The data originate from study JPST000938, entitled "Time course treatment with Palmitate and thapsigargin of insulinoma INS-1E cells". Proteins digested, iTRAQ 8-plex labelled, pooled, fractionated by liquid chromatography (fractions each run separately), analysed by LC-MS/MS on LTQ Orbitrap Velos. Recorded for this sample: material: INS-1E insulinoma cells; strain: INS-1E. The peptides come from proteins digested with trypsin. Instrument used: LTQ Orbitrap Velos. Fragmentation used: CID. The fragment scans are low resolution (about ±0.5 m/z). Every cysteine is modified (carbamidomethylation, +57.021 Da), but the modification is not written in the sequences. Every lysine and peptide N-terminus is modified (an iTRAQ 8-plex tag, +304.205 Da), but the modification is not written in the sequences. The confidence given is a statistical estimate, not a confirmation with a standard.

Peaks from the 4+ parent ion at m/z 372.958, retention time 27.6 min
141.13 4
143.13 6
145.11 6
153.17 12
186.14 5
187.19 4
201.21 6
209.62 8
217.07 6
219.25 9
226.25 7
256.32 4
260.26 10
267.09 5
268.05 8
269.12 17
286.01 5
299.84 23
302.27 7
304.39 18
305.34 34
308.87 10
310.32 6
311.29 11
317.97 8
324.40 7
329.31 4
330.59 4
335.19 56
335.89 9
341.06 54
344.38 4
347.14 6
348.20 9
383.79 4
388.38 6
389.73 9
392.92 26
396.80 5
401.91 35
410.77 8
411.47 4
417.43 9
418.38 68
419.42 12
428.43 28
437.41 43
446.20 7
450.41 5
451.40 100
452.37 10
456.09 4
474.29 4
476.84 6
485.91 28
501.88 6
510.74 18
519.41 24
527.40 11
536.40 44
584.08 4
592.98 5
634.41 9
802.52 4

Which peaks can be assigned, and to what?
451.40 (y1); 299.84 (y2^2); 335.19 (y3^2); 392.92 (y4^2); 428.43 (y5^2); 485.91 (y6^2); 536.40 (y7^2); 418.38 (b1); 519.41 (b2); 634.41 (b3); 527.40 (y7-H2O^2); 802.52 (b5-H2O); 401.91 (b5-H2O^2); 437.41 (b6-H2O^2); 510.74 (b7-H2O^2); 419.42 (b1+i); 452.37 (y1+i)

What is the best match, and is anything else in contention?
LTDADAM[Oxidation]K
How sure: 99%

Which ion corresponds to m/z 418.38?
m/z 418.38 is b1: the first residue (L), charge 1+.